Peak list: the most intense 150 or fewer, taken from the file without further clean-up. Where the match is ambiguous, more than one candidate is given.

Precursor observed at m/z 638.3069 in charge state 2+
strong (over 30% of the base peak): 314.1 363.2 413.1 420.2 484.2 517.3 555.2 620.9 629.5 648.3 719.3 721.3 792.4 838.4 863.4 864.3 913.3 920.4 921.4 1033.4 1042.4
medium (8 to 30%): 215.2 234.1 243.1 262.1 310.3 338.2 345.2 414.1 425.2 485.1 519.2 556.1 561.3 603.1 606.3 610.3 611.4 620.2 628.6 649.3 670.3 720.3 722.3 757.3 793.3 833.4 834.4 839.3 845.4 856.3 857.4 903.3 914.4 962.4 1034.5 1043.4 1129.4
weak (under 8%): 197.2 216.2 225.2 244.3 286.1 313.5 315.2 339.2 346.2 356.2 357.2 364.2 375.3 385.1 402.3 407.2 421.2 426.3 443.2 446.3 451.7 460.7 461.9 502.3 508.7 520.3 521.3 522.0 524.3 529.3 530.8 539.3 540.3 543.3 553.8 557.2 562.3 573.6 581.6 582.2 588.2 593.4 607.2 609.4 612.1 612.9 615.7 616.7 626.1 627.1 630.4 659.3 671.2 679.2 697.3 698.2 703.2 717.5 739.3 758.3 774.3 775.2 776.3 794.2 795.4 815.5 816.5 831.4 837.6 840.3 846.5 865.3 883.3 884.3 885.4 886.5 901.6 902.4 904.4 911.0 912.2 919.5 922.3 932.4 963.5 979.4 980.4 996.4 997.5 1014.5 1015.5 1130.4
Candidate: [Acetyl]-AEAVAADSVGESK (99%)
Monoisotopic mass: 1274.5990 Da; Share of listed intensity explained: 61%; Backbone bonds with an ion: 11 of 12; Protein: Tryptophan synthase beta chain-like PALP domain-containing protein (KP509_11G000400, A0A8T2TNG1); Species: Ceratopteris richardii; Observed mass: 1274.599 Da; Residues whose order the peaks leave open: A1-E2
Labelled peaks:
215.2 → a2
234.1 → y2
243.1 → b2
314.1 → b3
345.2 → y3-H2O
363.2 → y3
364.2 → y3 13C
413.1 → b4
414.1 → b4 13C
420.2 → y4
421.2 → y4 13C
484.2 → b5
485.1 → b5 13C
517.3 → y11++
519.2 → y5
520.3 → y5 13C
555.2 → b6
556.1 → b6 13C
588.2 → y6-H2O
606.3 → y6
607.2 → y6 13C
629.5 → p-H2O++
670.3 → b7
671.2 → b7 13C
703.2 → y7-H2O
721.3 → y7
722.3 → y7 13C
739.3 → b8-H2O
757.3 → b8
758.3 → b8 13C
774.3 → y8-H2O
792.4 → y8
793.3 → y8 13C
838.4 → b9-H2O
839.3 → b9-H2O 13C
856.3 → b9
857.4 → b9 13C
863.4 → y9
864.3 → y9 13C
913.3 → b10
914.4 → b10 13C
962.4 → y10
963.5 → y10 13C
1014.5 → a11
1033.4 → y11
1034.5 → y11 13C
1042.4 → b11
1043.4 → b11 13C
1129.4 → b12
1130.4 → b12 13C

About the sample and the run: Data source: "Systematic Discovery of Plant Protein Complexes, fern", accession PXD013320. Source species: Ceratopteris richardii. Conditions of this sample: run type: fraction series; material: frond extract; extract: native extract, size exclusion chromatography. The peptides result from digestion with trypsin. Spectra were acquired on Orbitrap Fusion. Fragment m/z values are accurate only to about 0.5.